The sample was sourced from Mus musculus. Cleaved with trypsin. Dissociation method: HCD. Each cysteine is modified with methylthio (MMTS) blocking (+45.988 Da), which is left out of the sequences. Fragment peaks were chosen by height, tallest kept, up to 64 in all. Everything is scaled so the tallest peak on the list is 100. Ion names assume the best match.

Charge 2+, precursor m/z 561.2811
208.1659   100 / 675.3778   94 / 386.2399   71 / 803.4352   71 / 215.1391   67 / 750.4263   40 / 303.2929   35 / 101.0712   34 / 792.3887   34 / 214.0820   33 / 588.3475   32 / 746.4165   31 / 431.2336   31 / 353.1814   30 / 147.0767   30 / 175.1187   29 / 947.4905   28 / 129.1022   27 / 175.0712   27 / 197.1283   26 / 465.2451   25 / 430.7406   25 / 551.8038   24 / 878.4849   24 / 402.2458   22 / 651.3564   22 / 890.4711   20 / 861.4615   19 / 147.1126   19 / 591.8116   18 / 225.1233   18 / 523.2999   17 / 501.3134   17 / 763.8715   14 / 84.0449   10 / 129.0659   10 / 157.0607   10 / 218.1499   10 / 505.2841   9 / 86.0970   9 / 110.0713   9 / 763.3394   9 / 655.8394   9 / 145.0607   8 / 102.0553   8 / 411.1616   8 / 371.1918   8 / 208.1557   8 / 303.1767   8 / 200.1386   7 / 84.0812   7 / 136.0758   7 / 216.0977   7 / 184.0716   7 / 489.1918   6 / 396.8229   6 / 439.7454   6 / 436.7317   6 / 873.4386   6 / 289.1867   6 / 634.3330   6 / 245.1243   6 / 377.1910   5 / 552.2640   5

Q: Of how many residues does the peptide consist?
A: The peptide has 12 residues.

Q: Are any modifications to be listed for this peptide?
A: No, nothing to report.

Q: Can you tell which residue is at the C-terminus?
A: Arginine (R).

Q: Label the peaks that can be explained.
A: 175.1187 -> y1, 303.1767 -> y2, 402.2458 -> y3, 501.3134 -> y4, 588.3475 -> y5, 675.3778 -> y6, 746.4165 -> y7, 803.4352 -> y8, 890.4711 -> y9, 947.4905 -> y10, 175.0712 -> b2, 873.4386 -> y9-NH3, 436.7317 -> y9-H2O++, 465.2451 -> y10-H2O++, 157.0607 -> b2-H2O, 214.0820 -> b3-H2O, 147.0767 -> a2, 216.0977 -> int. SGA, 84.0449 -> Imm-Q-NH3, 101.0712 -> Imm-Q

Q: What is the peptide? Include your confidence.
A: SSGSGASSVVQR
Match confidence: almost certain, 99%

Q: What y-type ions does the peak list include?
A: y1, y2, y3, y4, y5, y6, y7, y8, y9 and y10.

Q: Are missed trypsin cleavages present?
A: No missed cleavages.

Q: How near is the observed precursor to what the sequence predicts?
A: Calc. m/z 561.2809, error +0.3 ppm.